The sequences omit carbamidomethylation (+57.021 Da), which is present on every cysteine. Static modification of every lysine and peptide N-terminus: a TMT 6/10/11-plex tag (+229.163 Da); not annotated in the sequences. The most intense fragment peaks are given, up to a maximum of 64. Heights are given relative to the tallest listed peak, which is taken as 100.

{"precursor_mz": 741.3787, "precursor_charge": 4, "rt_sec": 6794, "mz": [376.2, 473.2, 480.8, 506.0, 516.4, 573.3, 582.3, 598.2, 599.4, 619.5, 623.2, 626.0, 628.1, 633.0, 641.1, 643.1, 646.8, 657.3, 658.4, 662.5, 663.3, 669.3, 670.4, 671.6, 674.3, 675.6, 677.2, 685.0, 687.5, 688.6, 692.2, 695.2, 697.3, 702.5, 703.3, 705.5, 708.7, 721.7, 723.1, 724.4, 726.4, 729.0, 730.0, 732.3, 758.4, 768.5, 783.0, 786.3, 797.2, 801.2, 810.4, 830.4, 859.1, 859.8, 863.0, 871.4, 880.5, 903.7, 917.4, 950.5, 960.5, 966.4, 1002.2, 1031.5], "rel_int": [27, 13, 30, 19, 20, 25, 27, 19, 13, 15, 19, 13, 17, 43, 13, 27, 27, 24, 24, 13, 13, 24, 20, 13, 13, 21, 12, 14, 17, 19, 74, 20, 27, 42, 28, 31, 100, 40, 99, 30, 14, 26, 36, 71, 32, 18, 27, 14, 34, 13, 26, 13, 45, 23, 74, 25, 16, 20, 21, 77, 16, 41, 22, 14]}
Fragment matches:
mz,ion
376.2,y1 +K
966.4,y12(2+)
1002.2,y13(2+) +A
669.3,b5
960.5,b7 +QY
Peptide: AALLAQYADVT[Phospho]DEEDEADKK
Probability: 0.99
PTMs: phosphorylation on T11
Molecular formula: C117[13C]12H208N26[15N]3O47P
Theoretical neutral mass: 2961.4829 Da
Mass error: +1.0 ppm
Protein match: Coiled-coil domain-containing protein 43 (Ccdc43, Q9CR29)
Residues: 127-146
Measured neutral mass: 2961.486 Da
Order taken from the database: A1-A5, Q6-Y7, D9-K19

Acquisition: Taxon: Mus musculus. Conditions of this sample: strain: Collaborative Cross strains (mixed in multiplex); material: liver; treatment: fasted 6 hours; extract: Fe-NTA phosphopeptide enrichment; multiplexed samples: male and female mice of 58 Collaborative Cross strains plus pooled reference. The protein sample was treated with trypsin for digestion. Precursor fragmentation: CID. The fragment scans are low resolution (about ±0.5 m/z).